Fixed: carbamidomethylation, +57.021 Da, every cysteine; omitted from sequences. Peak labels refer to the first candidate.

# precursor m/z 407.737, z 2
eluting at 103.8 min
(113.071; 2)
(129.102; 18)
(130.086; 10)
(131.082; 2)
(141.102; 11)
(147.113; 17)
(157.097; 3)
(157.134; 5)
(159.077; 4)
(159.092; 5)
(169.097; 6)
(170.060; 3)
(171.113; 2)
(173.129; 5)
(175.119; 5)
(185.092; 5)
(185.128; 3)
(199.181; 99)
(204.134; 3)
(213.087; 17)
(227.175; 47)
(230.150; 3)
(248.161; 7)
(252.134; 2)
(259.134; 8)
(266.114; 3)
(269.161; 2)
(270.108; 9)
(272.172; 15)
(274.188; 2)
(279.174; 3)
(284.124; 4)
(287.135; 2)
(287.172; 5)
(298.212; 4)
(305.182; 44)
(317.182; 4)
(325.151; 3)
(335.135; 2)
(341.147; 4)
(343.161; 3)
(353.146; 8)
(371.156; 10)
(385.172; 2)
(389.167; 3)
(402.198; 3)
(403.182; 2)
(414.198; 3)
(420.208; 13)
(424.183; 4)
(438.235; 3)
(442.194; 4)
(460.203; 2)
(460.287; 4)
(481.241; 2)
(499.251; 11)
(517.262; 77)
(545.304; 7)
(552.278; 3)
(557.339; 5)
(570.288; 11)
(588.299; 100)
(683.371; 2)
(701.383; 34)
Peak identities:
- 147.113: y1 +K
- 248.161: y2 +T
- 305.182: y3 +G
- 420.208: y4 +D
- 517.262: y5 +P
- 259.134: y5²⁺
- 588.299: y6 +A
- 701.383: y7 +L
- 227.175: b2 +IL
- 298.212: b3 +A
- 129.102: y1-H2O
- 130.086: y1-NH3
- 230.150: y2-H2O
- 287.172: y3-H2O
- 402.198: y4-H2O
- 403.182: y4-NH3
- 499.251: y5-H2O
- 570.288: y6-H2O
- 683.371: y7-H2O
- 199.181: a2
- 131.082: int. GT-CO
- 141.102: int. AP-CO
- 157.134: int. LA-CO
- 159.077: int. GT
- 169.097: int. AP
- 185.092: int. PD-CO
- 185.128: int. LA
- 213.087: int. PD
- 270.108: int. PDG
- 284.124: int. APD
- 341.147: int. APDG
- 371.156: int. PDGT
Potential peptides:
  ILAPDGTK: 0.99
Modified residues: none
Formula: C36H63N9O12
Monoisotopic mass: 813.4596 Da
Matched intensity: 83%
Cleavages seen: 7 of 7
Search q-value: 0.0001
Species: Brugia malayi
Measured neutral mass: 813.459 Da

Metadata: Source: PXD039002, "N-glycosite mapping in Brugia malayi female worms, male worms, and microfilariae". The sample was sourced from Brugia malayi. Sample conditions: material: whole worms; time: adult male; treatment: PNGase F deglycosylation in 18O water; extract: total tryptic peptides (no enrichment). The peptides result from digestion with trypsin. Mass spectrometer used: Q Exactive.